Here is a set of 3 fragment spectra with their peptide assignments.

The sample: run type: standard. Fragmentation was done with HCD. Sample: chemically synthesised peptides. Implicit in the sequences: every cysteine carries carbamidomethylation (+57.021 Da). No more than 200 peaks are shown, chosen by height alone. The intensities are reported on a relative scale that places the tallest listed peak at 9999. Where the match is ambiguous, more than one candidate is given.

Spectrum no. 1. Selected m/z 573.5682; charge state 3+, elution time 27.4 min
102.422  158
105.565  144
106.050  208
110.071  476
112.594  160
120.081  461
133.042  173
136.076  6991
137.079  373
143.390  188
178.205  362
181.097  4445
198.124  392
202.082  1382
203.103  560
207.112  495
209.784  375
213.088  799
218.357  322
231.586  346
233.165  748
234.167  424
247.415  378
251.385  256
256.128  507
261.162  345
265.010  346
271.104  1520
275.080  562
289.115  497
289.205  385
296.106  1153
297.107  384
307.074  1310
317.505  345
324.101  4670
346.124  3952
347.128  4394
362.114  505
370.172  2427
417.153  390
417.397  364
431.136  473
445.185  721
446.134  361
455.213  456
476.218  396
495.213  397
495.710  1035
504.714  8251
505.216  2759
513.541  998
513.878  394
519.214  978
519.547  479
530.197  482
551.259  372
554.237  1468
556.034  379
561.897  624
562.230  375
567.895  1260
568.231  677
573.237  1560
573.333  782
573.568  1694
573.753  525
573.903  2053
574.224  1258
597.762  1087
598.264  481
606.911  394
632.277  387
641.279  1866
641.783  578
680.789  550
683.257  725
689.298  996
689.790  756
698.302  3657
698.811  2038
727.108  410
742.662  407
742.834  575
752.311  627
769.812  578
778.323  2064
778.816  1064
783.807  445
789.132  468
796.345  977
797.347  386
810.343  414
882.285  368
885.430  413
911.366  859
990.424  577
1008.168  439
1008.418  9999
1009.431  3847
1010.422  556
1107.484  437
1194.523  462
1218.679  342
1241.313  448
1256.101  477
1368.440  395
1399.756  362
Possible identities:
1. YCNSSVPDLEHCHT, probability 99%
Interpreted peaks:
m/z 110.071: immonium H
m/z 133.042: immonium C(cam)
m/z 136.076: immonium Y
m/z 137.079: immonium Y isotope
m/z 202.082: int. NS
m/z 213.088: int. PD
m/z 271.104: int. NSS-H2O
m/z 275.080: int. CN
m/z 289.115: int. NSS
m/z 296.106: a2
m/z 297.107: a2 isotope
m/z 324.101: b2
m/z 362.114: int. CNS
m/z 417.153: y3
m/z 455.213: int. PDLE
m/z 495.710: y8-H2O++
m/z 504.714: y8++
m/z 505.216: y8++ isotope
m/z 519.214: y13+++
m/z 519.547: y13+++ isotope
m/z 554.237: y9++
m/z 567.895: prec-NH3+++
m/z 568.231: prec-NH3+++ isotope
m/z 573.568: prec+++
m/z 573.903: prec+++ isotope
m/z 597.762: y10++
m/z 598.264: y10++ isotope
m/z 632.277: y11-H2O++
m/z 641.279: y11++
m/z 641.783: y11++ isotope
m/z 683.257: y5
m/z 689.298: y12-H2O++
m/z 689.790: y12-NH3++
m/z 698.302: y12++
m/z 698.811: y12++ isotope
m/z 769.812: y13-NH3++
m/z 778.323: y13++
m/z 796.345: y6
m/z 797.347: y6 isotope
m/z 911.366: y7
m/z 990.424: y8-H2O
m/z 1008.418: y8
m/z 1107.484: y9
m/z 1194.523: y10

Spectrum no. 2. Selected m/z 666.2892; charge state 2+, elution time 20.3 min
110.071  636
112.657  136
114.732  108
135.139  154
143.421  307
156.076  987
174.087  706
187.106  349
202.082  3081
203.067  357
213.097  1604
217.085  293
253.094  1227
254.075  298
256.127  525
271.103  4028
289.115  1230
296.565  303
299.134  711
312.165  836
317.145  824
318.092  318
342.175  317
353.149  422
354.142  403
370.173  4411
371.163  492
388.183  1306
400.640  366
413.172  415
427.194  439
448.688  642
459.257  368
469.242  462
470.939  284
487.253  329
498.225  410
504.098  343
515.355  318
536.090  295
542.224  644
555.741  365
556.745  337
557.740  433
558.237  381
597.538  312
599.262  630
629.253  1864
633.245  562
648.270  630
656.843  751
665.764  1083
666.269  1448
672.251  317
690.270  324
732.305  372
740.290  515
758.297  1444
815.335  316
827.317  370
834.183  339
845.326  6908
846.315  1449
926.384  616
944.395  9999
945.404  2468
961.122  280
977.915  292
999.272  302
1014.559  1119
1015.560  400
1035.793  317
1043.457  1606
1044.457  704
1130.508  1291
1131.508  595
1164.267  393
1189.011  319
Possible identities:
1. NSSVVSESDDVGH, probability 99%
Interpreted peaks:
m/z 110.071: immonium H
m/z 156.076: y1
m/z 174.087: a2
m/z 187.106: int. SV
m/z 202.082: b2
m/z 203.067: int. SD
m/z 213.097: y2
m/z 271.103: b3-H2O
m/z 289.115: b3
m/z 312.165: y3
m/z 318.092: int. SDD
m/z 370.173: b4-H2O
m/z 371.163: b4-NH3
m/z 388.183: b4
m/z 427.194: y4
m/z 459.257: a5
m/z 469.242: b5-H2O
m/z 487.253: b5
m/z 542.224: y5
m/z 629.253: y6
m/z 740.290: y7-H2O
m/z 758.297: y7
m/z 827.317: y8-H2O
m/z 845.326: y8
m/z 926.384: y9-H2O
m/z 944.395: y9
m/z 945.404: y9 isotope
m/z 1043.457: y10
m/z 1044.457: y10 isotope
m/z 1130.508: y11
m/z 1131.508: y11 isotope

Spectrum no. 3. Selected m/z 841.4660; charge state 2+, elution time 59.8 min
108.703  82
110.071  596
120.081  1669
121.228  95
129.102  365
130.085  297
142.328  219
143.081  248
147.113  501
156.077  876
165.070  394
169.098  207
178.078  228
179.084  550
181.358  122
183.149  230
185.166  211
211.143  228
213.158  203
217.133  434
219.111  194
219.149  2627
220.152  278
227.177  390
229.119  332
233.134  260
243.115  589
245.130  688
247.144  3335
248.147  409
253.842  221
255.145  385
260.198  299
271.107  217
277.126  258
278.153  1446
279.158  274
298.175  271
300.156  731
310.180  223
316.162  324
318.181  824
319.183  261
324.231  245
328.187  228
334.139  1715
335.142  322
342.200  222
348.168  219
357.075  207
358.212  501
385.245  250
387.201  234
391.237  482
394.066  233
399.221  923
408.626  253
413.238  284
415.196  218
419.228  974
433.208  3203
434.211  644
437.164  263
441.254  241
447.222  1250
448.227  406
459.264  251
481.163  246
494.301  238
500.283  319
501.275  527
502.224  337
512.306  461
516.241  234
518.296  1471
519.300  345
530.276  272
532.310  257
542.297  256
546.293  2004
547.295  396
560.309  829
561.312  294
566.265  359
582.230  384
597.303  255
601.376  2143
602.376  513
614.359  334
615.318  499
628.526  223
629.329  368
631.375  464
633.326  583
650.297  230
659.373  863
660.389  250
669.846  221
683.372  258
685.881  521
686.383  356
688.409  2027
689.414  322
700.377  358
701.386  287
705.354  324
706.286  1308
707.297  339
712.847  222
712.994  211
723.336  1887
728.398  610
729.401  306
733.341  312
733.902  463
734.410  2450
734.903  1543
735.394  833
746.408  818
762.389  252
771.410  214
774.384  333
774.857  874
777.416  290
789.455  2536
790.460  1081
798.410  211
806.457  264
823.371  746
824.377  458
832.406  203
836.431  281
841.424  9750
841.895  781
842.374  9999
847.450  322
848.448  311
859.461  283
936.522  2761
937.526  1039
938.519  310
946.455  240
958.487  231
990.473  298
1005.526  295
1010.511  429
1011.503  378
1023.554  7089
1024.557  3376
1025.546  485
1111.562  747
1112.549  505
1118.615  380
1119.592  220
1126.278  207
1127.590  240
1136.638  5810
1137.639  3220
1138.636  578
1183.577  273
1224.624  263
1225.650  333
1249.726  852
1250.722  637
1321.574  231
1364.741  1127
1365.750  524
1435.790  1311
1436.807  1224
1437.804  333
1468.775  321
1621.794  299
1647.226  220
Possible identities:
1. VFADILSFTSPLIMK, probability 99%
Interpreted peaks:
m/z 120.081: immonium F
m/z 129.102: y1-H2O
m/z 130.085: y1-NH3
m/z 147.113: y1
m/z 183.149: int. PL-CO
m/z 211.143: int. PL
m/z 219.111: int. FA
m/z 219.149: a2
m/z 220.152: a2 isotope
m/z 227.177: int. IL
m/z 229.119: int. DI
m/z 245.130: int. IM
m/z 247.144: b2
m/z 248.147: b2 isotope
m/z 278.153: y2
m/z 279.158: y2 isotope
m/z 298.175: int. SPL
m/z 300.156: int. ADI
m/z 318.181: b3
m/z 319.183: b3 isotope
m/z 334.139: int. FAD
m/z 335.142: int. FAD isotope
m/z 342.200: int. DIL
m/z 391.237: y3
m/z 399.221: int. TSPL
m/z 413.238: int. ADIL
m/z 415.196: b4-H2O
m/z 433.208: b4
m/z 434.211: b4 isotope
m/z 447.222: int. FADI
m/z 448.227: int. FADI isotope
m/z 518.296: a5
m/z 519.300: a5 isotope
m/z 546.293: b5
m/z 547.295: b5 isotope
m/z 560.309: y10-NH3++
m/z 601.376: y5
m/z 602.376: y5 isotope
m/z 659.373: b6
m/z 688.409: y6
m/z 689.414: y6 isotope
m/z 728.398: b7-H2O
m/z 729.401: b7-H2O isotope
m/z 746.408: b7
m/z 789.455: y7
m/z 790.460: y7 isotope
m/z 936.522: y8
m/z 937.526: y8 isotope
m/z 1023.554: y9
m/z 1024.557: y9 isotope
m/z 1136.638: y10
m/z 1137.639: y10 isotope
m/z 1138.636: y10 2nd isotope
m/z 1249.726: y11
m/z 1250.722: y11 isotope
m/z 1364.741: y12
m/z 1365.750: y12 isotope
m/z 1435.790: y13